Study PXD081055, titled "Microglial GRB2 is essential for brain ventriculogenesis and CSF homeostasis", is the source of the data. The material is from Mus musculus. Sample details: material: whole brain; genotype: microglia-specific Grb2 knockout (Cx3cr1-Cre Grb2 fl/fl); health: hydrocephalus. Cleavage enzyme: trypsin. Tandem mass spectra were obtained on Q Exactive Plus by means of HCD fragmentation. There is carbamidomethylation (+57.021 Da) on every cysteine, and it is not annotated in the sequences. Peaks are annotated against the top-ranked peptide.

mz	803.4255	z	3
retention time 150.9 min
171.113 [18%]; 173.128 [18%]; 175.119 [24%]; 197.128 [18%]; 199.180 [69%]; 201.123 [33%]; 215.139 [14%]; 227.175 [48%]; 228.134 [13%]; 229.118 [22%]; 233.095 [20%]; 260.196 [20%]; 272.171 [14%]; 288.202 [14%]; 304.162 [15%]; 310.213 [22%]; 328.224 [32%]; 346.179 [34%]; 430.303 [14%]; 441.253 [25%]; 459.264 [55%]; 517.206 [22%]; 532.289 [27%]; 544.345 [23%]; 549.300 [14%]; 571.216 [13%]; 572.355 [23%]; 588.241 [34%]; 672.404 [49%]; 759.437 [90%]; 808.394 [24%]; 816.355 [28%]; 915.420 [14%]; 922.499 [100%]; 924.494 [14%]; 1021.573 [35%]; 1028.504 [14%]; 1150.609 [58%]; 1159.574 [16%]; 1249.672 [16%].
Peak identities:
- 171.113: int(AV)
- 197.128: int(IT-18)
- 199.180: a2
- 201.123: int(VE-28)
- 215.139: int(IT)
- 227.175: b2
- 229.118: int(VE)
- 233.095: int(TM)
- 260.196: y2
- 310.213: b3-18
- 328.224: b3
- 346.179: int(ITM)
- 430.303: y4
- 441.253: b4-18
- 459.264: b4
- 517.206: int(PSSMN)
- 544.345: y5
- 588.241: int(PSSMNA)
- 672.404: y7
- 759.437: y8
- 922.499: y9
- 1021.573: y10
- 1150.609: y11
- 1159.574: b11
- 1249.672: y12
Peptide call: IITMLPSSMNAVEVYSGANGILK
Assignment confidence: very strong, 99%
Precursor mass error: +2.3 ppm
Bonds covered: 12 of 22
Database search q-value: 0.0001
From protein: 3-hydroxyisobutyrate dehydrogenase, mitochondrial (Hibadh, Q99L13)
Position in protein: 98-120
Measured neutral mass: 2407.255 Da
Residues whose order the peaks leave open: L5-A11, G17-A18, G20-I21, L22-K23